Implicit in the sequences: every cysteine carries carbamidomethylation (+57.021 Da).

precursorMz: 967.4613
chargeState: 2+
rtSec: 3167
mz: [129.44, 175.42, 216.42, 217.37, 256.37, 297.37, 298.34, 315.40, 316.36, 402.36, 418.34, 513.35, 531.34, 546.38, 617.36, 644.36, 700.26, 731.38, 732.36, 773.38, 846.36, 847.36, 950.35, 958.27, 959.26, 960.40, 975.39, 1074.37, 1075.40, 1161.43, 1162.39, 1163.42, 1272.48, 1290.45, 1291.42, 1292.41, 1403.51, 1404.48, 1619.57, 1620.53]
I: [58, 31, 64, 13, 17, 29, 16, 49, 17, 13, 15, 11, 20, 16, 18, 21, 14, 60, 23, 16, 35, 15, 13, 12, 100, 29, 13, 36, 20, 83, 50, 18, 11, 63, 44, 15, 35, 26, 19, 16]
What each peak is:
ion	m/z
y1	175.42
b2	216.42
b3-H2O	297.37
b3	315.40
b4	402.36
y3	418.34
b5-H2O	513.35
b5	531.34
y4	546.38
y5	617.36
b6	644.36
y6	731.38
y6 M+1	732.36
b7	773.38
y7	846.36
y7 M+1	847.36
y8	959.26
y8 M+1	960.40
b9	975.39
y9	1074.37
y9 M+1	1075.40
y10	1161.43
y10 M+1	1162.39
y11-H2O	1272.48
y11	1290.45
y11 M+1	1291.42
y12	1403.51
y12 M+1	1404.48
y14	1619.57
y14 M+1	1620.53
Sequences that fit:
1. SKVSELESDLDNAQQDR [0.99]
Mods: none | Calculated monoisotopic mass: 1932.9025 Da | Matched intensity: 84% | Protein: Uncharacterized protein (A0A913WWE5) | Taxon: Exaiptasia diaphana | Measured neutral mass: 1932.908 Da

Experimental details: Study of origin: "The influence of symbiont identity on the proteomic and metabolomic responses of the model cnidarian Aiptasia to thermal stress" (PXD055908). Taxon: Exaiptasia diaphana. The proteins had been digested by trypsin. Fragmentation: HCD; instrument: Orbitrap Fusion Lumos. The fragment scans are low resolution (about ±0.5 m/z).